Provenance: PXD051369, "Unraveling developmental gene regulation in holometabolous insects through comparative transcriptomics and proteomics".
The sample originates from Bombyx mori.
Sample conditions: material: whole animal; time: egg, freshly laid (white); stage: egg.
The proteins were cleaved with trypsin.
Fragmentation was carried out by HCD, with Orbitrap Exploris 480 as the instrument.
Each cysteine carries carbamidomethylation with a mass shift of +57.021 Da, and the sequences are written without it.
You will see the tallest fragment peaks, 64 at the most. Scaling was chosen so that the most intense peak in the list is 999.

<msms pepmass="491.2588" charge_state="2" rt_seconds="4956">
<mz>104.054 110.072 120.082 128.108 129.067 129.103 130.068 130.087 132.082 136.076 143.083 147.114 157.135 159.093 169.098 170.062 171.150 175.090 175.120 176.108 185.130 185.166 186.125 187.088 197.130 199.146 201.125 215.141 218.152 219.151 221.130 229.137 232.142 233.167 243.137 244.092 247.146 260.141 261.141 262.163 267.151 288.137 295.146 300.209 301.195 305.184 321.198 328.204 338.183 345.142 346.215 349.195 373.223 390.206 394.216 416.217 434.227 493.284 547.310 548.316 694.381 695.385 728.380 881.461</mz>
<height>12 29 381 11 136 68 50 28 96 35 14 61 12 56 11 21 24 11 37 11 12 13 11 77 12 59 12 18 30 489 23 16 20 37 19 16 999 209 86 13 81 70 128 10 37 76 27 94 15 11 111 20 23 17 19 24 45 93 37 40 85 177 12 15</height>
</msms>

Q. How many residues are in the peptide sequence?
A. The peptide has 8 residues.

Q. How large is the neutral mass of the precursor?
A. First m/z − 1.00728, then × 2: 980.503 Da.

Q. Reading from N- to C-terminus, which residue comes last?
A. K, that is, lysine.

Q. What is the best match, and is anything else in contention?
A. TWFLESAK
How sure: 0.99

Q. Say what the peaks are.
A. 120.08 -> F immonium; 260.14 -> a2; 694.38 -> y6; 305.18 -> y3; 288.14 -> b2; 129.10 -> y1-H2O; 147.11 -> y1; 159.09 -> W immonium; 434.23 -> y4; 547.31 -> y5; 218.15 -> y2; 130.09 -> y1-NH3; 416.22 -> y4-H2O; 390.21 -> FLE internal; 201.13 -> y2-NH3